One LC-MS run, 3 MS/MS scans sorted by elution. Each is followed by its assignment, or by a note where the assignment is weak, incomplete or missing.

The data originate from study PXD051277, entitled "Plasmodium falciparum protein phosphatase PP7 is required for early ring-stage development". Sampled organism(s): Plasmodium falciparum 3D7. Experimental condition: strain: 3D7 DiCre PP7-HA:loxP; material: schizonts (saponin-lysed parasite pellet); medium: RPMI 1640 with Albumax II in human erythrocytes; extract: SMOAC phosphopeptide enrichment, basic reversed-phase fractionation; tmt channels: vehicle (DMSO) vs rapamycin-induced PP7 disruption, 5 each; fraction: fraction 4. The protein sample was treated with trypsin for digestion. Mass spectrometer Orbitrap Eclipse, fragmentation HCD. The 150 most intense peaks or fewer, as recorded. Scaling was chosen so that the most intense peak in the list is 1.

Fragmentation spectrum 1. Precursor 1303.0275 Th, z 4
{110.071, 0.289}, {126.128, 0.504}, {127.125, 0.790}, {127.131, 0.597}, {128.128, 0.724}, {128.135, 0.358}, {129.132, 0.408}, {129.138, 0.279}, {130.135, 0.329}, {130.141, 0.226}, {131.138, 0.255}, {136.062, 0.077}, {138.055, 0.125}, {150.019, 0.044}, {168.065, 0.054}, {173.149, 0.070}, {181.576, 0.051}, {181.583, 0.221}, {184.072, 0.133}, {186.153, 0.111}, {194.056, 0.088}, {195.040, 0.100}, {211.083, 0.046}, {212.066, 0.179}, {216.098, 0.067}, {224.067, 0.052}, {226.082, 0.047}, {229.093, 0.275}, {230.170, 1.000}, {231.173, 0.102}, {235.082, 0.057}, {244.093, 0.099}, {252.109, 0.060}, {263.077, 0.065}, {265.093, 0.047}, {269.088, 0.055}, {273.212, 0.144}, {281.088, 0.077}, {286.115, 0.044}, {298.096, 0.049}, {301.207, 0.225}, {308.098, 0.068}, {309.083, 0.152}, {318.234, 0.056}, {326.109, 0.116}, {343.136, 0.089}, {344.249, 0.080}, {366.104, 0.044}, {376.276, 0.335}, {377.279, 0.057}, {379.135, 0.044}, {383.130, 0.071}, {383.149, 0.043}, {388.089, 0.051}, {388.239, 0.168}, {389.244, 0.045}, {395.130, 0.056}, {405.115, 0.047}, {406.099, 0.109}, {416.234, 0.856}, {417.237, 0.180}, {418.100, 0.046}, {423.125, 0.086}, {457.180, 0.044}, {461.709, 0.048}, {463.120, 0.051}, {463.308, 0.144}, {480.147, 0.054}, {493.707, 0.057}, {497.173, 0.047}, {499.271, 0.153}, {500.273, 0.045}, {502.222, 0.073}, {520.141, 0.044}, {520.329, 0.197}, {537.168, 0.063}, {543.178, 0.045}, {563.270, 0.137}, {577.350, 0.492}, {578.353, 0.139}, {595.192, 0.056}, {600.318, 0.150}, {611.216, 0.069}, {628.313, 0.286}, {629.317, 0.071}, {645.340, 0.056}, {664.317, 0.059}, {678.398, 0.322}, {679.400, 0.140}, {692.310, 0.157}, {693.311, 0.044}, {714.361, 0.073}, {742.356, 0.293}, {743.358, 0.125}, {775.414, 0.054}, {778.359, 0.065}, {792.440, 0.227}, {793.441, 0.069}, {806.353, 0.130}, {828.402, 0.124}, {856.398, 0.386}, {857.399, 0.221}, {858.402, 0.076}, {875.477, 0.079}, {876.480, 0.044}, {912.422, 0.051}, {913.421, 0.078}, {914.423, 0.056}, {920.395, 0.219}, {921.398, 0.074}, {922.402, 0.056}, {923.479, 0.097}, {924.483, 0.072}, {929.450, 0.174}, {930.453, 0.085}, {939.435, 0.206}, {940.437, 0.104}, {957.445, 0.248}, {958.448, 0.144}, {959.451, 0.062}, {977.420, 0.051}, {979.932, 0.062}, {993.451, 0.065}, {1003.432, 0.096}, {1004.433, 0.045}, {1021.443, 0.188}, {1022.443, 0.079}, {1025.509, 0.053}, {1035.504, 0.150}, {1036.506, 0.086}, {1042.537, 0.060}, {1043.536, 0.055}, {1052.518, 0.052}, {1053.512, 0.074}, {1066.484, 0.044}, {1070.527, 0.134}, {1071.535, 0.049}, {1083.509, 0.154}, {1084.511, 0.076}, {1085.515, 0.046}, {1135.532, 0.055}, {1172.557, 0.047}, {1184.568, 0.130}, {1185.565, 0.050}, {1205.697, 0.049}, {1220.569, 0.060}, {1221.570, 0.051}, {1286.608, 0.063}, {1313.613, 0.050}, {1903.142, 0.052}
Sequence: unassigned
Neutral mass: 5208.081 Da

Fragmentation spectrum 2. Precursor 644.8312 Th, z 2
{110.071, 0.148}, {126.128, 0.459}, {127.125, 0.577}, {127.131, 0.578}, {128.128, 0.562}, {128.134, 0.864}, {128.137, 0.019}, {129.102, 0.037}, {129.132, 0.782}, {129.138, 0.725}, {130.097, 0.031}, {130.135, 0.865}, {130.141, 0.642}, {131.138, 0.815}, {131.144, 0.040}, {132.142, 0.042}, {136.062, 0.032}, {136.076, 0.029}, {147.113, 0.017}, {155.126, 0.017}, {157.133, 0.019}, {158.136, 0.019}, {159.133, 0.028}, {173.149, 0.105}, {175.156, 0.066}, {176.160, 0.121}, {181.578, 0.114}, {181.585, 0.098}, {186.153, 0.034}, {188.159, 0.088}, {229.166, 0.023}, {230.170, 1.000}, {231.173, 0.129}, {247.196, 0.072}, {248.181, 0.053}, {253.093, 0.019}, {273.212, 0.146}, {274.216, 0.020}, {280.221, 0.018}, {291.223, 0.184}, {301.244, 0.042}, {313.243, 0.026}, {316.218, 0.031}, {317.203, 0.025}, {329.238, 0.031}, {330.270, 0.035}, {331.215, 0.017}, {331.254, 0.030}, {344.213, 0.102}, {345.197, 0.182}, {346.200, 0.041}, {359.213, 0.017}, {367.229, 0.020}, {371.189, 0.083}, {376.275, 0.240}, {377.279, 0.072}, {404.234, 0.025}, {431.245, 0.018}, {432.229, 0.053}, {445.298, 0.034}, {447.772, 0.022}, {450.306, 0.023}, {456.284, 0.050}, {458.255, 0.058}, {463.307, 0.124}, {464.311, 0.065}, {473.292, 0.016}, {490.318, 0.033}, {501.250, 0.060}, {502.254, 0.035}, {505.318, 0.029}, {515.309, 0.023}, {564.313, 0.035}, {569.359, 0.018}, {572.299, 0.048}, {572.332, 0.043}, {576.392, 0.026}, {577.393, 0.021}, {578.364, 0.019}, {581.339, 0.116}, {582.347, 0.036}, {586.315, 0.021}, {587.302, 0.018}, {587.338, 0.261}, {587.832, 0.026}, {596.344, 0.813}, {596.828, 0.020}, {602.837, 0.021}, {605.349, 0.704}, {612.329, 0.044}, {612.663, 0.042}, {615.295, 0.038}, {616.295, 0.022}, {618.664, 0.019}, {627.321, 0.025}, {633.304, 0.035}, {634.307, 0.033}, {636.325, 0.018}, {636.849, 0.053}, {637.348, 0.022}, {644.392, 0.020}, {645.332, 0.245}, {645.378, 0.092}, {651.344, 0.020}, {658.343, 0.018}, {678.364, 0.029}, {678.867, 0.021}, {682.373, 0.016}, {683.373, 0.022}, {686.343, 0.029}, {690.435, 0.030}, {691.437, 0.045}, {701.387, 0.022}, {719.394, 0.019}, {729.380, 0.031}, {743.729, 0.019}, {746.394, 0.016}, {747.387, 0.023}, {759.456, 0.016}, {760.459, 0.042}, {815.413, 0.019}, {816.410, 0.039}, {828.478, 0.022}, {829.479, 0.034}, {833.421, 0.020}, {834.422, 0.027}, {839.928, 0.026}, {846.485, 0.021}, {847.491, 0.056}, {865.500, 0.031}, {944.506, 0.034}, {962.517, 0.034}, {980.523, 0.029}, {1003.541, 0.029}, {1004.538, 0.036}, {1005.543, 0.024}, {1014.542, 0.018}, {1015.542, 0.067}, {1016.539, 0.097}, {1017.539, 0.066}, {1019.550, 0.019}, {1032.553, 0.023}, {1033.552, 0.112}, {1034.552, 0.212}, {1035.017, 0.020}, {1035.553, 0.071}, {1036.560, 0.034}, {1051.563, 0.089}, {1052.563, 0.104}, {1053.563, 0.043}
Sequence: [TMT6plex]-DSS[Phospho]NISK[TMT6plex], probability 0.90
Calculated mass: 1287.6477 Da | Cleavages seen: 6 of 6 | Neutral mass: 1287.648 Da
Marked peaks: y1 = 376.275, y2 = 463.307, y3 = 576.392, y4 = 690.435, b1 = 345.197, b2 = 432.229, y2-H2O = 445.298, y5-H3PO4 = 759.456, y6-H3PO4 = 846.485, b3-H3PO4 = 501.250, b4-H3PO4 = 615.295, b6-H3PO4 = 815.413, a1 = 317.203, a2 = 404.234, cleaved tag = 230.170, tag reporter = 126.128, tag reporter = 127.125, tag reporter = 127.131, tag reporter = 128.128, tag reporter = 128.134, tag reporter = 128.137, tag reporter = 129.132, tag reporter = 129.138, tag reporter = 130.135, tag reporter = 130.141, tag reporter = 131.138, tag reporter = 131.144, tag reporter M+1 = 132.142, cleaved tag M+1 = 231.173, b1 M+1 = 346.200, y1 M+1 = 377.279, y2 M+1 = 464.311, b3-H3PO4 M+1 = 502.254, y3 M+1 = 577.393, b4-H3PO4 M+1 = 616.295

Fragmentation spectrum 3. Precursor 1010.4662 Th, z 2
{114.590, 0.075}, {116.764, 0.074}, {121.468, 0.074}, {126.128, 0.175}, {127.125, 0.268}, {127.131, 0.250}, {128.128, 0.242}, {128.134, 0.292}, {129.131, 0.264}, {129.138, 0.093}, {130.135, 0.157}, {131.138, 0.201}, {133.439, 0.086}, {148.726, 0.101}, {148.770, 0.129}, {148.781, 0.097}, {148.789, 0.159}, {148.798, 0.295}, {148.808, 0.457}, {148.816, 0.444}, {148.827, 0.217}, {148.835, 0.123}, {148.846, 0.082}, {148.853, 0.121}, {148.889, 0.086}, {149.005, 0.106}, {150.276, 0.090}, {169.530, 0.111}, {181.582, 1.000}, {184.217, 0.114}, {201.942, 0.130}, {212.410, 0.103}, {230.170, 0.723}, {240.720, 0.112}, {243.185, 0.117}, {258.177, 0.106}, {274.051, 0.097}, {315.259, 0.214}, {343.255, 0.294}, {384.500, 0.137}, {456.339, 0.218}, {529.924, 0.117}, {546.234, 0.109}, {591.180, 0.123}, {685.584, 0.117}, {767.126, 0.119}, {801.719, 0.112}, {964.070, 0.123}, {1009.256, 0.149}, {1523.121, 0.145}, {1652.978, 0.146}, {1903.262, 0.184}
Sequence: no peptide assigned
Neutral mass: 2018.918 Da